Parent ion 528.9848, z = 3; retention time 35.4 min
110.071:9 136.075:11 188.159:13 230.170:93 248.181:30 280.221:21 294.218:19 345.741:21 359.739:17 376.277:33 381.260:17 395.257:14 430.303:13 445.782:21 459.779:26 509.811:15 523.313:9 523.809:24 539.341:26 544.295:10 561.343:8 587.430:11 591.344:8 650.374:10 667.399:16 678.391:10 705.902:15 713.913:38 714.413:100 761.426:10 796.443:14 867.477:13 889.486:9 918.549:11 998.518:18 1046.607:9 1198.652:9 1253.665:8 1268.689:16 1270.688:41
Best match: (tmt)-K(tmt)MAEQYK(tmt) (prob. 99%)
Modifications: a TMT 6/10/11-plex tag on the N-terminus, a TMT 6/10/11-plex tag on K1 and a TMT 6/10/11-plex tag on K7
Precursor error: +0.7 ppm
Explained intensity: 46%
Cleavages seen: 6 of 6
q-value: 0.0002
Protein: Myosin-11 (MYH11, P35749)
Location: 1863-1869
Taxon: Homo sapiens
Measured neutral mass: 1583.933 Da
Matched peaks: y1 = 376.277, y2 = 539.341, y3 = 667.399, y4 = 796.443, y5 = 867.477, y6 = 998.518, b1 = 587.430, b1^2 = 294.218, b2^2 = 359.739, b3^2 = 395.257, b4 = 918.549, b4^2 = 459.779, b5 = 1046.607, b5^2 = 523.809, y3-NH3 = 650.374, precursor-NH3^3 = 523.313, Imm-Y = 136.075, cleaved tag = 230.170

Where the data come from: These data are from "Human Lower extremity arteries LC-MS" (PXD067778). The analysed material came from Homo sapiens. Recorded for this sample: material: lower extremity artery. The digest was prepared with trypsin. The mass spectrometer used was TripleTOF 5600, with HCD as the fragmentation method.